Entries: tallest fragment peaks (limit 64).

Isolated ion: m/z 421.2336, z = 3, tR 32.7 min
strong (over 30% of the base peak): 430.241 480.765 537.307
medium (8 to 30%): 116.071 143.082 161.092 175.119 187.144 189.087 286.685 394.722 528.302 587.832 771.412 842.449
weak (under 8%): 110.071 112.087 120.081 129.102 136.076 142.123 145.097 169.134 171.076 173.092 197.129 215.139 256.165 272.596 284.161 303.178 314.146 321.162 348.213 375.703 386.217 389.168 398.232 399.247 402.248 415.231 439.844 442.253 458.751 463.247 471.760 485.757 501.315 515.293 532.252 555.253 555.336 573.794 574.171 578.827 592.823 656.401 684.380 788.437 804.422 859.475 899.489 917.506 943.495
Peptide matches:
1) STLTASEIRQR, 99%
Modifications: none
Formula: C51H92N18O19
Mass error: +0.3 ppm
Protein's organism: Homo sapiens
Neutral mass: 1260.679 Da
What each peak is: 175.119 y1+ | 303.178 y2+ | 286.685 y4++ | 788.437 y6+ | 394.722 y6++ | 859.475 y7+ | 430.241 y7++ | 480.765 y8++ | 537.307 y9++ | 587.832 y10++ | 189.087 b2+ | 442.253 y3-NH3+ | 555.336 y4-NH3+ | 684.380 y5-NH3+ | 771.412 y6-NH3+ | 842.449 y7-NH3+ | 943.495 y8-NH3+ | 471.760 y8-H2O++ | 528.302 y9-H2O++ | 578.827 y10-H2O++ | 171.076 b2-H2O+ | 284.161 b3-H2O+ | 161.092 a2+ | 415.231 precursor-H2O+++ | 145.097 int(TA-CO) | 173.092 int(TA) | 187.144 int(TL-CO) | 197.129 int(TL-H2O) | 215.139 int(TL) | 389.168 int(TASE) | 112.087 imm R-NH3

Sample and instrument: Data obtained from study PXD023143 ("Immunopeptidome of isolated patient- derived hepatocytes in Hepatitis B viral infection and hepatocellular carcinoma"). The biological source of the sample is Homo sapiens. The sample: extract: HLA-I bound peptides (immunoprecipitation). The experiment did not involve protease digestion of the sample. Acquired on Orbitrap Fusion Lumos with HCD.